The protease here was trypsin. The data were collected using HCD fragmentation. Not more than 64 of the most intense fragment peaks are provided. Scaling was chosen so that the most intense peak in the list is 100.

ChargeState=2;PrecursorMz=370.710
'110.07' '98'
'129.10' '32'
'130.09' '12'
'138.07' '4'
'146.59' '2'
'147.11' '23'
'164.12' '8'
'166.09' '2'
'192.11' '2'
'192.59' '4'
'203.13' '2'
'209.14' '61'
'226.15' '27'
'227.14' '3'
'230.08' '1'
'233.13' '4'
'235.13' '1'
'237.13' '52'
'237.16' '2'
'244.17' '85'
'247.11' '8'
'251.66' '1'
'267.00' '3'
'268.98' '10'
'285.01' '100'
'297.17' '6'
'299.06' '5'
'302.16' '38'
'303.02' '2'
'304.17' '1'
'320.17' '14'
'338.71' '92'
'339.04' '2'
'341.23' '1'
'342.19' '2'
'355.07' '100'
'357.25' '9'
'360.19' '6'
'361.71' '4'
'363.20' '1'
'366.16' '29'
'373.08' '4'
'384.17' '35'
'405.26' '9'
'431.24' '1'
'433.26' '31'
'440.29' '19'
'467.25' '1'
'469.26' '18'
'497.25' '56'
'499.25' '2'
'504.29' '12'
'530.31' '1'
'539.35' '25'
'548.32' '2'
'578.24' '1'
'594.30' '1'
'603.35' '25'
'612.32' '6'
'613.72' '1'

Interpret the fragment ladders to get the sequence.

Precursor at m/z 370.710 and 2+, hence neutral mass 739.405 Da.

y ladder, read from the C-terminal end, beginning with water plus a proton (19.018):
y1 147.11: +128.09 = K
y2 244.17: +97.06 = P
y3 357.25: +113.08 = L/I
y4 504.29: +147.04 = M(+15.99)
y5 603.35: +99.06 = V
From the last y ion to the whole peptide (MH+): 137.06 = H

b ions read from the N-terminal end; the starting point is a proton (1.007):
b2 237.13: +236.12 = a gap that may be H + V (this step gives no order)
b3 384.17: +147.04 = M(+15.99)
b4 497.25: +113.08 = L/I
b5 594.30: +97.05 = P
Spacing between the final b ion and MH+ minus water: 128.10 = K

Assigned peptide HVM[Oxidation]LPK, theoretical mass 739.405 Da. The masses do not tell L from I, so that choice is not read from the ladders.

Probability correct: 0.99
Assignments: 110.07 = immonium H, 338.71 = precursor-CH4SO++, 244.17 = y2, 209.14 = a2, 497.25 = b4, 237.13 = b2, 384.17 = b3, 129.10 = y1-H2O, 433.26 = b4-CH4SO, 366.16 = b3-H2O, 226.15 = y2-H2O, 603.35 = y5, 539.35 = y5-CH4SO, 147.11 = y1, 440.29 = y4-CH4SO, 469.26 = a4, 320.17 = b3-CH4SO, 504.29 = y4, 130.09 = y1-NH3, 357.25 = y3, 247.11 = internal-VM[Oxidation], 360.19 = internal-VM[Oxidation]L, 361.71 = precursor-H2O++, 227.14 = y2-NH3, 594.30 = b5, 530.31 = b5-CH4SO